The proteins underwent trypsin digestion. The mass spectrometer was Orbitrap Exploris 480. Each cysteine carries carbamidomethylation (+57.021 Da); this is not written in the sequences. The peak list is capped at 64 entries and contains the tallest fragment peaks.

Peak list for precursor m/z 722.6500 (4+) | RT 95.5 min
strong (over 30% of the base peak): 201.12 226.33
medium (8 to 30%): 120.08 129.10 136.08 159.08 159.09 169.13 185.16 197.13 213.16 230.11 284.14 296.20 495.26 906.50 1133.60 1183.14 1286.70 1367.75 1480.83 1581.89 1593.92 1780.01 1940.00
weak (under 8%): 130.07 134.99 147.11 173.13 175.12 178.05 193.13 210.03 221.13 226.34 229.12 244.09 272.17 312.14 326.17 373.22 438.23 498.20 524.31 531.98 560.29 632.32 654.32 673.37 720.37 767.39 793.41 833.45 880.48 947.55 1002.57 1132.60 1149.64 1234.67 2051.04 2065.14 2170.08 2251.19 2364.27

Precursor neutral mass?
2886.571 Da [(m/z − 1.00728) × 4].

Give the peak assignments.
a2 (201.12) | imm W (159.09) | y14 (1593.92) | y13 (1480.83) | y12 (1367.75) | y1-H2O (129.10) | y15 (1780.01) | int(PVV) (296.20) | imm Y (136.08) | y4 (495.26) | y20 (2251.19) | b2 (229.12) | y1 (147.11) | y5 (632.32) | b3 (326.17) | y14+++ (531.98) | y18 (2065.14) | int(ADG) (244.09) | b5 (524.31) | y3 (438.23) | y21 (2364.27)

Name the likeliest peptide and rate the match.
DIPVVIDADGLWLIAQRPALVHGYQK
Conf.: almost certain
Also possible: none close

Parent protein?
ATP-dependent (S)-NAD(P)H-hydrate dehydratase (Naxd, D4AAT7), residues 171 to 196.